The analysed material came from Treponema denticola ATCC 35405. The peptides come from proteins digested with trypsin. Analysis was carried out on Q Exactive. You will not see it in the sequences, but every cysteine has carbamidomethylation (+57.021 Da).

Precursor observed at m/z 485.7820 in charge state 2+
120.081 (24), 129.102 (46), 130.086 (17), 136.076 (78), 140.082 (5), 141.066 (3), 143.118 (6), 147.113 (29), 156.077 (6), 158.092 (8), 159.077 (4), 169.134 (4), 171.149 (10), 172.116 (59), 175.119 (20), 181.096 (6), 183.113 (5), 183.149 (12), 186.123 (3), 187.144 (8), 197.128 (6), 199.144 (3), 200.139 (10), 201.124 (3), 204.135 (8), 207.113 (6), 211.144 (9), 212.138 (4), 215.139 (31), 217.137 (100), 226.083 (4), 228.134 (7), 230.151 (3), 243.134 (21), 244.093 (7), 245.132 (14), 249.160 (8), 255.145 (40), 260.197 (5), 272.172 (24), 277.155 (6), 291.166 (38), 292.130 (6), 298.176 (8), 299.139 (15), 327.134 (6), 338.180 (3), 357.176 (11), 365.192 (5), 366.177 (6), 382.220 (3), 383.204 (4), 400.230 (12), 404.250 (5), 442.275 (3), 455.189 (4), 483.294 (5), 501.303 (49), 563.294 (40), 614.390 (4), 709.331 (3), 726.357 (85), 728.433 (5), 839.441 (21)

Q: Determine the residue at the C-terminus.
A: Residue: lysine (K).

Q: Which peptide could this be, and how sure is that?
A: LENIPISGK (high, 99%)

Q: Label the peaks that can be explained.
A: {"y1+": 147.113, "y2+": 204.135, "y3+": 291.166, "y4+": 404.250, "y5+": 501.303, "y6+": 614.390, "y7+": 728.433, "b2+": 243.134, "b3+": 357.176, "y1-H2O+": 129.102, "y1-NH3+": 130.086, "y2-H2O+": 186.123, "y5-H2O+": 483.294, "a2+": 215.139, "internal-PIS": 298.176}
Another precursor seems to contribute: MLYYQPR [z=2] - y1+ 175.119, b2+ 245.132, y2+ 272.172, y3+ 400.230, y4+ 563.294, y5+ 726.357, y6+ 839.441